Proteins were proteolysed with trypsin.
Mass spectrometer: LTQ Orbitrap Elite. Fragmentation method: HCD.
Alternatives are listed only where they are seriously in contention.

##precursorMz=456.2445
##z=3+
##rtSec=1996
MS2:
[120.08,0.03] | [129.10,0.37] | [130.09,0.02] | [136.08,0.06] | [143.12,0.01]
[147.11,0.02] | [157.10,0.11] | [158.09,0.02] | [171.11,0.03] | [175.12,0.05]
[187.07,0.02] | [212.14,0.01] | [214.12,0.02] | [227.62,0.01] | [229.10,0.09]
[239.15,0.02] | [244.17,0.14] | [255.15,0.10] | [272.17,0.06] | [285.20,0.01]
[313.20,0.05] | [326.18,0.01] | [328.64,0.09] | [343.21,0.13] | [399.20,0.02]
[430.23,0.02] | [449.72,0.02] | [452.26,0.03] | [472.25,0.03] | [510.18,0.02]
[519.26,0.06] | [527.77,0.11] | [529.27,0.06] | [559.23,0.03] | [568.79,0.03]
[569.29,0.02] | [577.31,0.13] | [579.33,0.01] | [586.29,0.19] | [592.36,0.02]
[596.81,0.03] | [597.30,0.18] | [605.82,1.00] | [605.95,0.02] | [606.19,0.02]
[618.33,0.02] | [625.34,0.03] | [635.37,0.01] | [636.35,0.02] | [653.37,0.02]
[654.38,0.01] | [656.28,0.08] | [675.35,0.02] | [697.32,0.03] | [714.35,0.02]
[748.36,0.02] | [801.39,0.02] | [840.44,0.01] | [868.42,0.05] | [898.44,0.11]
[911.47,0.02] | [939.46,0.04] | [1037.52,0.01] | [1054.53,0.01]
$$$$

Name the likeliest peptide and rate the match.
(carb)-LGVRPSQGGEAPR
Match confidence: probable

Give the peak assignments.
a1 at 129.10 | b1 at 157.10 | y1-17 at 158.09 | y1 at 175.12 | internal GE at 187.07 | b2 at 214.12 | y4-18^2+ at 227.62 | y2-17 at 255.15 | y2 at 272.17 | internal GVR at 313.20 | y3-17 at 326.18 | y3 at 343.21 | y9^2+ at 449.72 | b4-17 at 452.26 | y4 at 472.25 | y10-17^2+ at 519.26 | y10^2+ at 527.77 | y5 at 529.27 | y11-17^2+ at 568.79 | y11^2+ at 577.31 | y6 at 586.29 | y12-17^2+ at 597.30 | y12^2+ at 605.82 | b6-18 at 635.37 | b6-17 at 636.35 | b6 at 653.37 | y7-17 at 697.32 | y7 at 714.35 | y8 at 801.39 | y9 at 898.44 | y10-17 at 1037.52 | y10 at 1054.53